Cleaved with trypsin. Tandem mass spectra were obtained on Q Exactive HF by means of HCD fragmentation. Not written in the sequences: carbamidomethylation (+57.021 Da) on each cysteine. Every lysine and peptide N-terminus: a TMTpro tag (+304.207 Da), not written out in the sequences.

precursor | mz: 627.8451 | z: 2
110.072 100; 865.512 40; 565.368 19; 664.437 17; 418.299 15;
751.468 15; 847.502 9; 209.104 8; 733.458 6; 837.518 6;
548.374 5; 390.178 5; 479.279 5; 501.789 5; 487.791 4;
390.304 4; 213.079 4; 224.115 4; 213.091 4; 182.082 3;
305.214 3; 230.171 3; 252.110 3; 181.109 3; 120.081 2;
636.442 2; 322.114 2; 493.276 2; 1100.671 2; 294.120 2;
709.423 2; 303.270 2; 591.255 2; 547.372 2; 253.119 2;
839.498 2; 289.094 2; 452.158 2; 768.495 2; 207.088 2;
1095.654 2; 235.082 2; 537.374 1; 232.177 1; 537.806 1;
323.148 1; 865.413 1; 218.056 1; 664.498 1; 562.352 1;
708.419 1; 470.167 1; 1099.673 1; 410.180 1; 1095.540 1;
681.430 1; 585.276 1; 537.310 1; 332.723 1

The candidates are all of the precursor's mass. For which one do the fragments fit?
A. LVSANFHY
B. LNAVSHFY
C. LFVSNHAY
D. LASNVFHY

LFVSNHAY, candidate C. Matched b and y ions by option: 3 for A, 3 for B, 11 for C and 3 for D.

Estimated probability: 99%
Assignments: 110.072: Imm-H; 120.081: Imm-F; 181.109: internal HA-CO; 182.082: y1; 209.104: internal HA; 224.115: internal NH-CO; 252.110: internal NH; 253.119: y2; 305.214: whole tag; 323.148: internal NHA; 390.178: y3; 390.304: a1; 410.180: internal SNHA; 418.299: b1; 493.276: b6-NH3 2+; 501.789: b6 2+; 537.310: b7 2+; 537.374: a2; 565.368: b2; 591.255: y5; 636.442: a3; 664.437: b3; 733.458: b4-H2O; 751.468: b4; 837.518: a5; 847.502: b5-H2O; 865.512: b5